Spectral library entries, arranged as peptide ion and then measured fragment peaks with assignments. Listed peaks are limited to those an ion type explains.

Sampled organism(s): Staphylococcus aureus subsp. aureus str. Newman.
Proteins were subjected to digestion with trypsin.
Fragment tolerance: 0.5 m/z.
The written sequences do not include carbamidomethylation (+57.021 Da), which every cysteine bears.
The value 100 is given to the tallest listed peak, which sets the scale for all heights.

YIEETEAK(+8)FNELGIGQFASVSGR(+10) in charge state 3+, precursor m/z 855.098
918.6,100 <y9>
989.7,84 <b17^2>
1144.4,59 <y21^2>
1024.9,53 <b18^2>
1161.9,52 <b21^2>
586.4,48 <y6>
1118.4,48 <b20^2>
919.7,45 <y9 iso1>
733.5,39 <y7>
1006.3,38 <y19-H2O^2>
515.4,37 <y5>
682.0,36 <b11^2>
329.2,25 <y3>
1068.7,22 <b19^2>
1088.7,20 <y11>
Probability correct: 99%

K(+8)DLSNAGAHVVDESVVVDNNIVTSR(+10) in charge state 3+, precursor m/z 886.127
815.6,100 <b16^2>
766.0,79 <b15^2>
1027.6,69 <y9>
1126.6,61 <y10>
1142.8,41 <b22^2>
864.9,38 <b17^2>
757.1,37 <b15-H2O^2>
806.7,25 <b16-H2O^2>
928.6,24 <y8>
716.5,20 <b14^2>
813.5,20 <y7>
1036.6,19 <b20^2>
1127.7,18 <y10 iso1>
1093.0,18 <b21^2>
673.0,17 <b13^2>
922.7,16 <b18^2>
707.5,15 <b14-H2O^2>
929.6,13 <y8 iso1>
1260.6,13 <y24^2>
874.5,12 <a9>
699.4,11 <y6>
1193.1,10 <b23^2>
1203.4,10 <y23^2>
1225.8,9 <y11>
1028.4,8 <y9 iso1>
373.2,8 <y3>
472.4,7 <y4>
1109.6,6 <y10-NH3>
585.4,6 <y5>
1133.8,6 <b22-H2O^2>
1226.8,5 <y11 iso1>
608.7,4 <b12^2>
1556.9,4 <y14>
501.4,4 <b10^2>
Probability correct: 99%

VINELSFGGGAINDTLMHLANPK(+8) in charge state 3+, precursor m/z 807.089
926.0,100 <y18^2>
780.0,93 <y15^2>
882.7,70 <y17^2>
1104.2,49 <y21^2>
982.7,40 <y19^2>
1047.0,13 <y20^2>
687.9,9 <y12^2>
1124.1,9 <b22-H2O^2>
723.6,8 <y13^2>
456.3,6 <b4>
569.5,5 <b5>
366.3,3 <y3>
Probability correct: 99%